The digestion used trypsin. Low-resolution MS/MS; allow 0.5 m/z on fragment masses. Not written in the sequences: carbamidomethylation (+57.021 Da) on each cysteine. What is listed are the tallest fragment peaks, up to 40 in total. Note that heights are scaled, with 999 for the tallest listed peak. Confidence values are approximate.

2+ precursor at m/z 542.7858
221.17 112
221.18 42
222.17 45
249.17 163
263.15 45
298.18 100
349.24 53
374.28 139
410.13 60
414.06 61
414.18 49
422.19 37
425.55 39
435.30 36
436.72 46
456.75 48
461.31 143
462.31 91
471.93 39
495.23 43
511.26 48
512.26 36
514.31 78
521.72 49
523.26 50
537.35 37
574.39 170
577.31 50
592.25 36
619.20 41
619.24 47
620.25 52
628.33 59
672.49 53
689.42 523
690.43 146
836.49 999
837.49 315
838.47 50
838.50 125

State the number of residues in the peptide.
Its length is 10 residues.

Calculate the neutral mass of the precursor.
First m/z − 1.00728, then × 2: 1083.557 Da.

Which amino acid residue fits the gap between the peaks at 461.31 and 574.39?
The match is leucine or isoleucine (L/I): gap 113.08, residue mass 113.08.

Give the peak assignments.
374.28 y4+
461.31 y5+ +S
574.39 y6+ +I
689.42 y7+ +D
836.49 y8+ +F
249.17 b2+ +TF
511.26 b4+ +FD
221.17 a2+
690.43 y7+ isotope
837.49 y8+ isotope

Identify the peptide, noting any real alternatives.
1. TFFDISIGGK | 99%

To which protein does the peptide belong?
Peptidyl-prolyl cis-trans isomerase CPR6 (CPR6, P53691), residues 6 to 15.

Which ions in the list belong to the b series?
b2 and b4.